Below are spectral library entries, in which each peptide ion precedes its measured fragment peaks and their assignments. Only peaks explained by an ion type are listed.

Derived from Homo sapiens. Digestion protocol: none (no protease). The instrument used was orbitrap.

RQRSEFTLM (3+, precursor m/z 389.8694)
<120.081, 54> "immonium F"
<150.058, 39> "y1"
<221.138, 7> "b3^2"
<511.273, 3> "b4-NH3"
<629.347, 25> "a5"
<640.316, 24> "b5-NH3"
<657.342, 58> "b5"
<776.416, 23> "a6"
<787.385, 8> "b6-NH3"
<804.413, 22> "b6"
<877.463, 100> "a7"
<887.447, 40> "b7-H2O"
<905.457, 32> "b7"
Reliability: 99%

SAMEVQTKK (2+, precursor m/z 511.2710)
<129.102, 100> "y1-H2O"
<130.086, 17> "y1-NH3"
<131.082, 98> "a2"
<147.113, 24> "y1"
<159.076, 42> "b2"
<275.208, 16> "y2"
<376.256, 23> "y3"
<504.314, 14> "y4"
<603.382, 43> "y5"
<714.414, 18> "y6-H2O"
<732.425, 72> "y6"
<863.466, 77> "y7"
Reliability: 99%

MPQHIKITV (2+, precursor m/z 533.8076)
<110.071, 65> "immonium H"
<118.086, 21> "y1"
<201.106, 13> "a2"
<201.124, 21> "y2-H2O"
<219.134, 100> "y2"
<357.159, 13> "b3"
<460.312, 21> "y4"
<466.223, 17> "a4"
<468.287, 18> "y8^2"
<494.219, 21> "b4"
<573.398, 16> "y5"
<579.306, 20> "a5"
<607.302, 43> "b5"
<710.456, 29> "y6"
<735.399, 14> "b6"
<830.471, 13> "b7-H2O"
Reliability: 99%

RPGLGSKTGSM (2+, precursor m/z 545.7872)
<150.058, 35> "y1"
<219.080, 11> "y2-H2O"
<237.091, 23> "y2"
<254.162, 14> "b2"
<390.229, 9> "b8-H2O^2"
<399.235, 13> "b8^2"
<471.261, 10> "b10^2"
<481.286, 10> "b5"
<536.784, 8> "prec-H2O^2"
<540.324, 22> "a6"
<568.320, 34> "b6"
<679.389, 9> "b7-NH3"
<696.415, 67> "b7"
<854.482, 29> "b9"
<1090.566, 100> "prec"
Reliability: 99%

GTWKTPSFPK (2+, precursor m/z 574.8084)
<120.081, 64> "immonium F"
<129.102, 100> "y1-H2O"
<147.113, 17> "y1"
<159.076, 7> "b2"
<159.092, 53> "immonium W"
<226.155, 14> "y2-H2O"
<244.166, 49> "y2"
<332.160, 6> "internal PSF"
<391.235, 8> "y3"
<676.368, 18> "y6"
<804.463, 16> "y7"
Reliability: 99%